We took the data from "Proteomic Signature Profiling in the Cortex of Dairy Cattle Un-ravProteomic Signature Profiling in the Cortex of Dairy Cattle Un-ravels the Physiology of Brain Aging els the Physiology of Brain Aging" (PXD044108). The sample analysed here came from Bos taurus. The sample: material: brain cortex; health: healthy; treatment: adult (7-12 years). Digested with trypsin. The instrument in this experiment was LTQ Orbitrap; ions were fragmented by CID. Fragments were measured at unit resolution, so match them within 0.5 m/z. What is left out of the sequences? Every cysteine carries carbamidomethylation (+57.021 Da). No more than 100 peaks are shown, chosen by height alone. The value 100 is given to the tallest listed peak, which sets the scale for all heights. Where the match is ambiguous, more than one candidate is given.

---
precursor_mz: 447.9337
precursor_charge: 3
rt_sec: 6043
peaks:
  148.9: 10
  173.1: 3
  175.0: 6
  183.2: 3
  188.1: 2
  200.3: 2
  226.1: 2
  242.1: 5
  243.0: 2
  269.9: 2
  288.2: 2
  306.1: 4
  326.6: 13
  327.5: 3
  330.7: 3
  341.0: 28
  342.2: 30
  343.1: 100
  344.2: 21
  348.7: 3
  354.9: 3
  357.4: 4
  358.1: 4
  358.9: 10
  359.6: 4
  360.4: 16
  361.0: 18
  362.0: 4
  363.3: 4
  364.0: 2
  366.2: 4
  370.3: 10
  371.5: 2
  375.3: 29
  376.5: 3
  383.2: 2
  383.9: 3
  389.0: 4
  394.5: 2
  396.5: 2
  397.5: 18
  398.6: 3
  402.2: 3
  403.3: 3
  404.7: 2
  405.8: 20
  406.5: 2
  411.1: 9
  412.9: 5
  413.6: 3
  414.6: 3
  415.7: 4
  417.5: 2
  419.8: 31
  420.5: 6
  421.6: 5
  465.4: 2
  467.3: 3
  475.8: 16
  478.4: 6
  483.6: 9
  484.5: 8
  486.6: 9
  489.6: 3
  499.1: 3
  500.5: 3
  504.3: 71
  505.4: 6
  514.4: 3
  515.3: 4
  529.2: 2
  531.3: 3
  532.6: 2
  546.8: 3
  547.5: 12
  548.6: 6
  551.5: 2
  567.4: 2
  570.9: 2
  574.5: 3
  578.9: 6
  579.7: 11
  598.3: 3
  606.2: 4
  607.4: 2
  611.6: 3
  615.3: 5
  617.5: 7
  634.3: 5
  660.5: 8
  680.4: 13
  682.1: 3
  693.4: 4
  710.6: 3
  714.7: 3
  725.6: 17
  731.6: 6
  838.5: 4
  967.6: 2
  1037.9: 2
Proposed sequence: KLQLQNLESLR [99%]
Modifications: none
Precursor error: +1.2 ppm
Share of listed intensity explained: 29%
Cleavages seen: 4 of 10
Species: Bos taurus
Precursor neutral mass: 1340.779 Da
Stretches of unproven order: K1-Q3, L4-N6, S9-R11
Assignments:
  375.3 y3
  504.3 y4
  617.5 y5
  486.6 y8++
  370.3 b3
  725.6 b6
  363.3 b6++
  838.5 b7
  419.8 b7++
  967.6 b8
  465.4 b4-H2O
  342.2 a3
  371.5 b3 13C
  505.4 y4 13C